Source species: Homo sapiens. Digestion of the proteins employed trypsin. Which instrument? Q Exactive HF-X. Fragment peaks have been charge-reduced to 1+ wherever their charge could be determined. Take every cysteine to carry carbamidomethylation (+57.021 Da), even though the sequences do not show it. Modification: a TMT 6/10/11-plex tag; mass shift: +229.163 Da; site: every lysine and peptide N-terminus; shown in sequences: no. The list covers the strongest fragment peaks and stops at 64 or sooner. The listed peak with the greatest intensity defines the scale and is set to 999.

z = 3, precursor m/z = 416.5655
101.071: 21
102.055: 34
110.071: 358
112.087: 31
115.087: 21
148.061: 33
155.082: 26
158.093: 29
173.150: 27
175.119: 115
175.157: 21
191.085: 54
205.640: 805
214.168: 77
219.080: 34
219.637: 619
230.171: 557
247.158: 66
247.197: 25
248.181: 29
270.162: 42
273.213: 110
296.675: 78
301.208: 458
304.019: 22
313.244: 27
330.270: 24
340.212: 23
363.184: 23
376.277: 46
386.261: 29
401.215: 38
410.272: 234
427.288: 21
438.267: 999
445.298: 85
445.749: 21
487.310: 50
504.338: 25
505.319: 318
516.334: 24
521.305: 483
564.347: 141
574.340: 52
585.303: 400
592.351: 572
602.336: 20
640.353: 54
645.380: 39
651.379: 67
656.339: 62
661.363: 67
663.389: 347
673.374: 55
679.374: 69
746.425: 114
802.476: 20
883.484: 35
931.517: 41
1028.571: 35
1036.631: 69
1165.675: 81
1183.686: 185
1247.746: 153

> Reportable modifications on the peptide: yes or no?
Yes, record oxidation on M3.

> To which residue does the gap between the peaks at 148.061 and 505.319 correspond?
Subtraction gives 357.258, which matches the residue mass of lysine (K) with a TMT 6/10/11-plex tag (357.258).

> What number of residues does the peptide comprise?
It contains 7 residues.

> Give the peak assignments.
y1 at 148.061 | y2 at 505.319 | y3 at 592.351 | y4 at 663.389 | b1 at 301.208 | b2 at 438.267 | b2++ at 219.637 | b3 at 585.303 | b4 at 656.339 | y2-H2O at 487.310 | y3-H2O at 574.340 | y4-H2O at 645.380 | y5-CH4SO at 746.425 | y6-CH4SO at 883.484 | b3-CH4SO at 521.305 | b5-CH4SO at 679.374 | b5-H2O++ at 363.184 | b6-CH4SO at 1036.631 | a1 at 273.213 | a2 at 410.272 | int. M[Oxidation]A-CO at 191.085 | int. M[Oxidation]A at 219.080 | int. SK-H2O at 427.288 | int. SK at 445.298 | int. ASK at 516.334 | imm E at 102.055 | imm H at 110.071 | cleaved tag at 230.171

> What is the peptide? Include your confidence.
1. AHM[Oxidation]ASKE 0.99

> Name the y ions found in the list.
y1, y2, y3 and y4.

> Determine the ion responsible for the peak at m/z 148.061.
m/z 148.061 is labelled y1, which refers to the last residue (E), charge 1+.